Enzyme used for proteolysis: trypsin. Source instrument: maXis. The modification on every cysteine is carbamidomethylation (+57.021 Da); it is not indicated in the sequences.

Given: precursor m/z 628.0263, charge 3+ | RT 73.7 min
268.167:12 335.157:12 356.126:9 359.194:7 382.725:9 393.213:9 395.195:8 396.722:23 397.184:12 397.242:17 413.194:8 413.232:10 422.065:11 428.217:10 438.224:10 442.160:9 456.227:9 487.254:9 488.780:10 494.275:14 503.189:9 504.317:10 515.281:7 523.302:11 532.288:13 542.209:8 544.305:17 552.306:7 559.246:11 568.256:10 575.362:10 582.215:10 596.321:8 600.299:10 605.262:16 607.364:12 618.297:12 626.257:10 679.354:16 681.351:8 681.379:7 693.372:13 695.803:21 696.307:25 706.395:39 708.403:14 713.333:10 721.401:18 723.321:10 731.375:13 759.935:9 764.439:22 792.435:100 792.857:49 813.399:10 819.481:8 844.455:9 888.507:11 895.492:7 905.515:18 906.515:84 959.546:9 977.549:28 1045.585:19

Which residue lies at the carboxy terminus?
K, that is, lysine.

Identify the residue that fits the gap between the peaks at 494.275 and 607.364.
The gap equals 113.089 and corresponds to leucine or isoleucine (L/I), which has a residue mass of 113.084.

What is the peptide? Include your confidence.
LVGHSLGGAIASLMAIMLK [high, 99%]

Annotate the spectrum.
792.435  b9
906.515  y8
706.395  y6
977.549  y9
396.722  b9 2+
764.439  a9
1045.585  b12-H2O
905.515  b10
721.401  b8
494.275  b5
532.288  b12 2+
607.364  b6
888.507  y8-H2O
523.302  b12-H2O 2+
575.362  y5
488.780  b11 2+
504.317  y4
959.546  y9-H2O
819.481  y7

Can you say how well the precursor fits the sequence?
The calculated m/z is 628.0266, so the error is -0.5 ppm.

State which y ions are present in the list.
y4, y5, y6, y7, y8 and y9.

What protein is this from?
Alpha/beta-Hydrolases superfamily protein (MHK10.17, F4IN30), residues 307 to 325; the same sequence is also encoded elsewhere (other genes: 2).